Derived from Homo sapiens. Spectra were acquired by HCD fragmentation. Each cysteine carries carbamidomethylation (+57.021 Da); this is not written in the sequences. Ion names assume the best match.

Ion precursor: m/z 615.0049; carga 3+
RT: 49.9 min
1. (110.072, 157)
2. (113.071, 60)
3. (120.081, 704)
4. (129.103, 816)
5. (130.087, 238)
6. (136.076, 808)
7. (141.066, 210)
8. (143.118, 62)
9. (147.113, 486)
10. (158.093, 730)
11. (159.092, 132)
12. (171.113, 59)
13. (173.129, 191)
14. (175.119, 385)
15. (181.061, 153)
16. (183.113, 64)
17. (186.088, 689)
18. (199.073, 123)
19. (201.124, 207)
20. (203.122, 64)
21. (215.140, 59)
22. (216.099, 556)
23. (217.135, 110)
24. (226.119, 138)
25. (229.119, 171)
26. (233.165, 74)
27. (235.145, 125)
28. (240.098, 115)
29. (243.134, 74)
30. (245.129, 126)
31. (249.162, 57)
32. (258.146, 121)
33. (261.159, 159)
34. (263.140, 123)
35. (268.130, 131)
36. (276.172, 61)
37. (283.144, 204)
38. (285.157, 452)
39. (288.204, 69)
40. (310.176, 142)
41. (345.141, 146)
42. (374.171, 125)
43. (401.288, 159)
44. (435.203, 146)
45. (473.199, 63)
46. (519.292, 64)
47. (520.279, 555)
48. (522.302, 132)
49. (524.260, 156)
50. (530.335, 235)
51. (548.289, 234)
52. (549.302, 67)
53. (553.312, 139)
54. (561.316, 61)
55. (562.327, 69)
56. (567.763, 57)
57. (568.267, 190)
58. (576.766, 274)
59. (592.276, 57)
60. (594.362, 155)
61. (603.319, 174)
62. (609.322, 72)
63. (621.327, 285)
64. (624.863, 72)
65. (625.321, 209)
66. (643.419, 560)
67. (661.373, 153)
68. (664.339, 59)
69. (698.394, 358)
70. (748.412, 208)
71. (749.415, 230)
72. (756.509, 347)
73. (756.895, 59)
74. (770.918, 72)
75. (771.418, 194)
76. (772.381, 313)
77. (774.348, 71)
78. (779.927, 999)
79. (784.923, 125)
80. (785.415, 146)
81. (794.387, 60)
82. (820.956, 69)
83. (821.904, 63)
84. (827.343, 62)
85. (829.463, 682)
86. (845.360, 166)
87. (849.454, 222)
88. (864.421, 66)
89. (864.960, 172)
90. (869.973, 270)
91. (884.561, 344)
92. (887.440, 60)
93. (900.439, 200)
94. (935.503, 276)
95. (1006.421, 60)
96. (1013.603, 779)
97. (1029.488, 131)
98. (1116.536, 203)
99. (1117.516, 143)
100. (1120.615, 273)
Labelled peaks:
147.113 → y1 +K
520.279 → y4 +PFE
621.327 → y5 +T
749.415 → y6 +K
935.503 → y7 +W
1120.615 → y9 +GK
624.863 → y10^2+ +K
698.394 → y11^2+ +F
779.927 → y12^2+ +Y
829.463 → y13^2+ +V
553.312 → y13^3+
186.088 → b2 +NA
285.157 → b3 +V
129.103 → y1-H2O
130.087 → y1-NH3
258.146 → y2-H2O
603.319 → y5-H2O
770.918 → y12-H2O^2+
771.418 → y12-NH3^2+
820.956 → y13-NH3^2+
268.130 → b3-NH3
158.093 → a2
609.322 → precursor-NH3^3+
143.118 → AV-CO internal
171.113 → AV internal
217.135 → PF-CO internal
235.145 → VY-CO internal
245.129 → PF internal
263.140 → VY internal
276.172 → FK internal
374.171 → PFE internal
120.081 → imm F
136.076 → imm Y
159.092 → imm W
First choice: NAVYFKGKWKTPFEK
Conf.: 99%
Alternative assignments: none in contention
Modified residues: none | Elemental formula: C90H131N21O21 | Calculated mass: 1841.9828 Da | Error: +5.4 ppm | Share of listed intensity explained: 49% | Bonds covered: 10 of 14 | Source protein: Plasminogen activator inhibitor 2 (SERPINB2, P05120) | Protein's organism: Homo sapiens | Observed mass: 1841.993 Da